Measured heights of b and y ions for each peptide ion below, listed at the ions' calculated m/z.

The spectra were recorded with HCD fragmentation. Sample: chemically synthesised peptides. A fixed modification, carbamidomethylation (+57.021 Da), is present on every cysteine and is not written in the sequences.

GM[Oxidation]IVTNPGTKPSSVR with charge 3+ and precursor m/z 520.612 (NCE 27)
175.119	2 <y1>
205.064	55 <b2>
273.156	1 <y5^2+>
274.187	1 <y2>
318.148	16 <b3>
337.203	1 <y6^2+>
387.727	1 <y7^2+>
416.238	1 <y8^2+>
417.217	3 <b4>
448.251	1 <y4>
464.764	27 <y9^2+>
518.264	1 <b5>
521.786	14 <y10^2+>
545.304	12 <y5>
572.309	61 <y11^2+>
621.844	90 <y12^2+>
632.307	1 <b6>
673.399	2 <y6>
678.386	100 <y13^2+>
774.447	1 <y7>
831.468	1 <y8>
928.521	9 <y9>
1042.564	1 <y10>
1143.612	1 <y11>

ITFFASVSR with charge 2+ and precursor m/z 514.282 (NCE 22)
175.119	1 <y1>
215.139	54 <b2>
262.151	4 <y2>
333.682	1 <y6^2+>
361.219	4 <y3>
362.207	6 <b3>
407.216	34 <y7^2+>
448.251	20 <y4>
457.740	8 <y8^2+>
509.276	5 <b4>
519.289	43 <y5>
580.313	4 <b5>
666.357	48 <y6>
813.425	100 <y7>
914.473	25 <y8>

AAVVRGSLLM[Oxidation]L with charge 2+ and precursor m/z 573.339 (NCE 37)
132.102	6 <y1>
143.081	9 <b2>
242.150	8 <b3>
279.137	37 <y2>
321.190	2 <b7^2+>
341.218	1 <b4>
377.732	2 <b8^2+>
392.221	3 <y3>
434.274	1 <b9^2+>
497.319	9 <b5>
554.341	2 <b6>
641.373	15 <b7>
754.457	93 <b8>
805.460	3 <y7>
867.541	100 <b9>
904.528	6 <y8>
1003.597	5 <y9>
1014.576	7 <b10>
1074.634	1 <y10>